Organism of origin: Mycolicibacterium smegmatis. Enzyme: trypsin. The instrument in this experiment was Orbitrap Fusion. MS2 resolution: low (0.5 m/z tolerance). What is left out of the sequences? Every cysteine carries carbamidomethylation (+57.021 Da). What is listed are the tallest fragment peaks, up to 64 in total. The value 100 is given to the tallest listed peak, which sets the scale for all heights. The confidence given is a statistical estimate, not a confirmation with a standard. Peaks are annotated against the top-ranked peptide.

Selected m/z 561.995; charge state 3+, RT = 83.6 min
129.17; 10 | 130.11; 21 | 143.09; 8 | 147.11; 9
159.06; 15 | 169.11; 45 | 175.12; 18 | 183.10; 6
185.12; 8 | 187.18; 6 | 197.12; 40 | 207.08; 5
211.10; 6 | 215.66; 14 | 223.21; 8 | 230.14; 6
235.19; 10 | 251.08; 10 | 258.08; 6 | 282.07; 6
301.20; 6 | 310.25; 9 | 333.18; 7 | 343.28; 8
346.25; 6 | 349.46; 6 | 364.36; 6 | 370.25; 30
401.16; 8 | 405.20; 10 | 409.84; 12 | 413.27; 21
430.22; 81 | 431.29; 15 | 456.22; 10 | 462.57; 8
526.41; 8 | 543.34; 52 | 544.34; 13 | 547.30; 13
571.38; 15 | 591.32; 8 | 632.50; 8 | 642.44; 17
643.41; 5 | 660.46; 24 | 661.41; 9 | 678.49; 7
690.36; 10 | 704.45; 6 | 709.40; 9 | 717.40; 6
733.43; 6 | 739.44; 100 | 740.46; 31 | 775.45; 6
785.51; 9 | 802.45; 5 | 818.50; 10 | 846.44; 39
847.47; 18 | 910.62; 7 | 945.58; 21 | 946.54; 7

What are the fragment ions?
b2 = 143.09 | immonium W = 159.06 | y1 = 175.12 | y4^2+ = 215.66 | y2-H2O = 258.08 | y3 = 333.18 | y7^2+ = 370.25 | y4-NH3 = 413.27 | y4 = 430.22 | y4 isotope = 431.29 | y5 = 543.34 | y5 isotope = 544.34 | b6 = 547.30 | b11^2+ = 571.38 | y6 = 642.44 | y6 isotope = 643.41 | b7 = 660.46 | b7 isotope = 661.41 | y7 = 739.44 | y7 isotope = 740.46 | b8 = 846.44 | b8 isotope = 847.47 | b9 = 945.58 | b9 isotope = 946.54

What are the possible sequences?
AALPHGLWVPVLPGTR
Match confidence: confident

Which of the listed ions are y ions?
y1, y3, y4, y5, y6 and y7.

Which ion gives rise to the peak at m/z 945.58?
That peak, m/z 945.58, is b9: the first 9 residues (AALPHGLWV), charge 1+.